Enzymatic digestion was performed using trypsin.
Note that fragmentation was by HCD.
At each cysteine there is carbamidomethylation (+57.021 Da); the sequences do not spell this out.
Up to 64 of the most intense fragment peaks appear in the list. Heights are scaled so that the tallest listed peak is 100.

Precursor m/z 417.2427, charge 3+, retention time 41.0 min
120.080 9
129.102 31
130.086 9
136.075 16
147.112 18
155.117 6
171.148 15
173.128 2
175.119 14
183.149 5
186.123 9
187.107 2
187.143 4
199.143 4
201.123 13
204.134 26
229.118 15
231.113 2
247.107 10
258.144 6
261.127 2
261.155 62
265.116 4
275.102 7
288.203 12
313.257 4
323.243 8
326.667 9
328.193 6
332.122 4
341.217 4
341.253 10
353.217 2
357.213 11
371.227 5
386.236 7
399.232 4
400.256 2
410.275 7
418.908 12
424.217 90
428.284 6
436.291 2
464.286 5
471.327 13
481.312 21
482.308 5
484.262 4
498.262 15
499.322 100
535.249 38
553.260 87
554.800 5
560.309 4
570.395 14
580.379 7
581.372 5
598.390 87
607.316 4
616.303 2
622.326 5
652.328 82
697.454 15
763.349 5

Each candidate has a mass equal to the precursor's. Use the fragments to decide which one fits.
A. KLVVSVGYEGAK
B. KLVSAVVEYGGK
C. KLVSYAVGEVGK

The answer is B.

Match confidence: firm, 99%
Peak identities:
- 147.112: y1
- 204.134: y2
- 261.155: y3
- 424.217: y4
- 553.260: y5
- 652.328: y6
- 326.667: y6^2
- 341.253: b3
- 428.284: b4
- 499.322: b5
- 598.390: b6
- 697.454: b7
- 129.102: y1-H2O
- 130.086: y1-NH3
- 186.123: y2-H2O
- 187.107: y2-NH3
- 535.249: y5-H2O
- 323.243: b3-H2O
- 410.275: b4-H2O
- 481.312: b5-H2O
- 580.379: b6-H2O
- 313.257: a3
- 471.327: a5
- 570.395: a6
- 171.148: VV-CO internal
- 199.143: VV internal
- 201.123: VE-CO internal
- 229.118: VE internal
- 258.144: VSA internal
- 357.213: VSAV internal
- 371.227: LVSA internal
- 136.075: imm Y